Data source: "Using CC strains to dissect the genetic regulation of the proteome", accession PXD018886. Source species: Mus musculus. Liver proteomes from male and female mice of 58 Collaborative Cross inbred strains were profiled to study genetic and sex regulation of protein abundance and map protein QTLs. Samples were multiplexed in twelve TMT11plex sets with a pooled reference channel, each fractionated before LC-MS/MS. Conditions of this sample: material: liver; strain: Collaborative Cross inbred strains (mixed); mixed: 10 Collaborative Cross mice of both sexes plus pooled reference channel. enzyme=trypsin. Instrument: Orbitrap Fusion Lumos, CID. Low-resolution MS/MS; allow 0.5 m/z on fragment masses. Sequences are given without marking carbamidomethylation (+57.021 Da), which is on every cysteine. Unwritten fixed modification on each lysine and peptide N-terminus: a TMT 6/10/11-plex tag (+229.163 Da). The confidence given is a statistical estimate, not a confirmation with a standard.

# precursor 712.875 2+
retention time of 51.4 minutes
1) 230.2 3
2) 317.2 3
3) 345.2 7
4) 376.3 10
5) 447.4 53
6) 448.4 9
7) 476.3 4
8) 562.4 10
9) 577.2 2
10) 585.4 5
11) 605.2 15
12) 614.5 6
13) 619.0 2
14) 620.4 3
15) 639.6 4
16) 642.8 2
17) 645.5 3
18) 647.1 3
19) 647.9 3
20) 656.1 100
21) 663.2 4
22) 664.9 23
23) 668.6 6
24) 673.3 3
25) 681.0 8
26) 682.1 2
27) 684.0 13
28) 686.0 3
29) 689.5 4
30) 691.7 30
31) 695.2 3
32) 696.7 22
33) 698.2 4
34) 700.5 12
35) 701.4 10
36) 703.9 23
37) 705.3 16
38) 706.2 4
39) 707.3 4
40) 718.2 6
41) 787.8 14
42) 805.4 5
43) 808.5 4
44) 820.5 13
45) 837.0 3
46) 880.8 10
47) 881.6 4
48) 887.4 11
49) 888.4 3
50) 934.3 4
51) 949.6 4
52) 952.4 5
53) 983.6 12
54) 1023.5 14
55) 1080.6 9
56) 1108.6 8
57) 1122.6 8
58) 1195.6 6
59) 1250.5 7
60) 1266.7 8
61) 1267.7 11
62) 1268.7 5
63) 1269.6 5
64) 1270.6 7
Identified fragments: [(317.2, "a(1)"), (345.2, "b(1)"), (476.3, "b(2)"), (577.2, "a(3)"), (605.2, "b(3)"), (620.4, "y(5)"), (700.5, "b(4)-H2O"), (703.9, "parent-H2O^2"), (805.4, "b(5)"), (820.5, "y(7)"), (949.6, "y(8)"), (952.4, "b(6)"), (1023.5, "b(7)"), (1080.6, "y(9)"), (1122.6, "b(8)"), (1250.5, "b(9)")]
Suggested sequence: DMELSFAVQR [99%]
PTMs: only the fixed ones; Formula: C59[13C]4H102N15[15N]O19S; Backbone bonds with an ion: 8 of 9; Neutral mass: 1423.735 Da